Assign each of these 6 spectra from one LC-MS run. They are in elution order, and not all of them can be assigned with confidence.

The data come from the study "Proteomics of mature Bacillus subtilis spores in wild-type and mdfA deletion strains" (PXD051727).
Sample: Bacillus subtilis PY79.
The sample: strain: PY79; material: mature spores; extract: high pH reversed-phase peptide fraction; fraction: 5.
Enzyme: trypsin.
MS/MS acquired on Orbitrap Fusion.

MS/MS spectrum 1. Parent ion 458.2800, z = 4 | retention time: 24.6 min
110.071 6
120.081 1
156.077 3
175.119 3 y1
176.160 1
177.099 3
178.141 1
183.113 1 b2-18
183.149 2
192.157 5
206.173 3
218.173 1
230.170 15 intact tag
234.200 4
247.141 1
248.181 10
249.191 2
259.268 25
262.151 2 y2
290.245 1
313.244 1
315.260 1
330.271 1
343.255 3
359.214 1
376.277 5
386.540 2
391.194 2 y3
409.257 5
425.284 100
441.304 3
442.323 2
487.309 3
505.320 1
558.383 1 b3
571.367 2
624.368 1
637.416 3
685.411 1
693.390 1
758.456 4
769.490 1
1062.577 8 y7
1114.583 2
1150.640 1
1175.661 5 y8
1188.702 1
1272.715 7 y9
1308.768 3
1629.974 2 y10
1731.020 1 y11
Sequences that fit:
- VTK(tmt)PLAQK(tmt)DESR, 0.90
Calculated monoisotopic mass: 1829.0776 Da | Cleavages seen: 8 of 11 | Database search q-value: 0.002 | Source protein: Laccase (cotA, P07788) | Position in protein: 339-350 | Protein's organism: Bacillus subtilis

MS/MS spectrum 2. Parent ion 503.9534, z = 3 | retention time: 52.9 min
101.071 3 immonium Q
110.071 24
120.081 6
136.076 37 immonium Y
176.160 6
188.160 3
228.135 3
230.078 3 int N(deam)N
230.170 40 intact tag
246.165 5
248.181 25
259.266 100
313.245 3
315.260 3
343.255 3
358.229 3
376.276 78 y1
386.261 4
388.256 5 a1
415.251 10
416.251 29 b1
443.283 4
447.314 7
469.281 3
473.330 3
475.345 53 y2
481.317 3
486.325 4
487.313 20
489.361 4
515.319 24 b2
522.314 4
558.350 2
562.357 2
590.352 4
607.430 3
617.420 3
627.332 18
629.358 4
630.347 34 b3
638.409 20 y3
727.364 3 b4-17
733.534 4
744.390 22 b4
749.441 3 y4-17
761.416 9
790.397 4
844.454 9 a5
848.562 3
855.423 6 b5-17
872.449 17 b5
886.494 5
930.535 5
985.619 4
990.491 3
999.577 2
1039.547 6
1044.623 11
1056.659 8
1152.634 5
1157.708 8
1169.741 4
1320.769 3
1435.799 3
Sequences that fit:
- (tmt)-WVN(deam)NQYVK(tmt), 0.90
- (tmt)-WVNN(deam)QYVK(tmt), 0.10
Localization is not certain.
Calculated monoisotopic mass: 1508.8393 Da | Cleavages seen: 7 of 7 | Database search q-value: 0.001 | Source protein: Glutamate--tRNA ligase (gltX, P22250) | Position in protein: 323-330 | Protein's organism: Bacillus subtilis

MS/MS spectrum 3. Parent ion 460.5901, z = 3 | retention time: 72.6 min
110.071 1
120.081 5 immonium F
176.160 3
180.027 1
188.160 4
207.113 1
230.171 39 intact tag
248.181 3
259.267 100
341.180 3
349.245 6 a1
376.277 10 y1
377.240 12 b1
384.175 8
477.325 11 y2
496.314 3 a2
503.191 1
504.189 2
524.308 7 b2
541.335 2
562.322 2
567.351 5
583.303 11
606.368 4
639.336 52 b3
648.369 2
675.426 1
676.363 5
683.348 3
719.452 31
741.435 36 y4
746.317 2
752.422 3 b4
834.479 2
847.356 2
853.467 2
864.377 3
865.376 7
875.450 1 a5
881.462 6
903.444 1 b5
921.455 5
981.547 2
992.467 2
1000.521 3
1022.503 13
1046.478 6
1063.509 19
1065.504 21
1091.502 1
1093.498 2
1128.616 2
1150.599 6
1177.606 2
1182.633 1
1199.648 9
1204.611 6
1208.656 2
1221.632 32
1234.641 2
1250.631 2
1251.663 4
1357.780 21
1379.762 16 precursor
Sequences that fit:
- (tmt)-FFDIETK(tmt) plus a sodium ion in place of a proton (+21.982 Da), site not determined, 0.90
Source protein: Polyamine aminopropyltransferase (speE, P70998) | Position in protein: 248-254 | Protein's organism: Bacillus subtilis

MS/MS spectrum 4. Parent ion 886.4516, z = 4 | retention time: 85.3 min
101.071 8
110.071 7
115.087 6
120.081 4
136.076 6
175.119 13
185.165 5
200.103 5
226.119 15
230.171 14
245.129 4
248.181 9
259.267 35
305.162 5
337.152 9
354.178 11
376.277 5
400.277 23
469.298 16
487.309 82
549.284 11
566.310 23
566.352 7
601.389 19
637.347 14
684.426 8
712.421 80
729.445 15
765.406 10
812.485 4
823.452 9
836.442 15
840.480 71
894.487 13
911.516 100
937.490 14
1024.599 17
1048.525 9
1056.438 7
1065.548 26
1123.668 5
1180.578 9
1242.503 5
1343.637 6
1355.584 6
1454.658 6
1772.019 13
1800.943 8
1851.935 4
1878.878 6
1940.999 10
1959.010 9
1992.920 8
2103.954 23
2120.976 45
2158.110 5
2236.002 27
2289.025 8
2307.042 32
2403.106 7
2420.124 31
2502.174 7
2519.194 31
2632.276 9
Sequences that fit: not identified

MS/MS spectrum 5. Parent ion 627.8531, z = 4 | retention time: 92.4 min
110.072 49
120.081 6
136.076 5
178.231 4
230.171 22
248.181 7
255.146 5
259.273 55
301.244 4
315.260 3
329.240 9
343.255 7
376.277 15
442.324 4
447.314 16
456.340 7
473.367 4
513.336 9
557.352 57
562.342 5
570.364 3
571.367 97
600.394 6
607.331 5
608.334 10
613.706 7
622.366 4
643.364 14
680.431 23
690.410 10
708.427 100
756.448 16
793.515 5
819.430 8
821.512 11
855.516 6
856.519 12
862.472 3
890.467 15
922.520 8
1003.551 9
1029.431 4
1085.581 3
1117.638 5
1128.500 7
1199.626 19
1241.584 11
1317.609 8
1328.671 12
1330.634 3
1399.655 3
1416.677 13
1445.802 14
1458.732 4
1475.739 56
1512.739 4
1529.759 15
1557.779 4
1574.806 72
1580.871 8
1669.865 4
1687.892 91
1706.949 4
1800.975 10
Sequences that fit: no reliable match

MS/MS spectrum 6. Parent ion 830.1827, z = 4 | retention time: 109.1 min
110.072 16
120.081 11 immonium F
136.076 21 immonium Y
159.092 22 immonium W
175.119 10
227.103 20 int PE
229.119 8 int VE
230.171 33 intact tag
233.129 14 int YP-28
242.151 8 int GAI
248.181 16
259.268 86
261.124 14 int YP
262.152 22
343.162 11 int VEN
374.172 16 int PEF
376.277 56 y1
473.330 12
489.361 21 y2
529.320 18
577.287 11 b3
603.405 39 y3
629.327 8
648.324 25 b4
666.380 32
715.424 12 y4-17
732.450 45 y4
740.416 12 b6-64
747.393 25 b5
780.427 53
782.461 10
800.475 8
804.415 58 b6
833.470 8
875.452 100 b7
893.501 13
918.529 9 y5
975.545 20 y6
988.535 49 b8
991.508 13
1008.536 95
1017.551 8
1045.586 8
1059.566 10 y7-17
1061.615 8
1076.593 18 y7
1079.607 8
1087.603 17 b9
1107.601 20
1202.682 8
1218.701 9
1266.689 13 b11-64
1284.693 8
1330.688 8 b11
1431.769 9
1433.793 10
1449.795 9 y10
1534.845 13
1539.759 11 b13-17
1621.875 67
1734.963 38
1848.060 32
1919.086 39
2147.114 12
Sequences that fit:
- (tmt)-AM(ox)EAVGAIVENPEFYPYLTGWENLK(tmt) as its M+2 isotope, 0.98
Calculated monoisotopic mass: 3314.6939 Da | Cleavages seen: 16 of 24 | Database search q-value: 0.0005 | Source protein: Uncharacterized ABC transporter ATP-binding protein YdbJ (ydbJ, P96605) | Position in protein: 76-100 | Protein's organism: Bacillus subtilis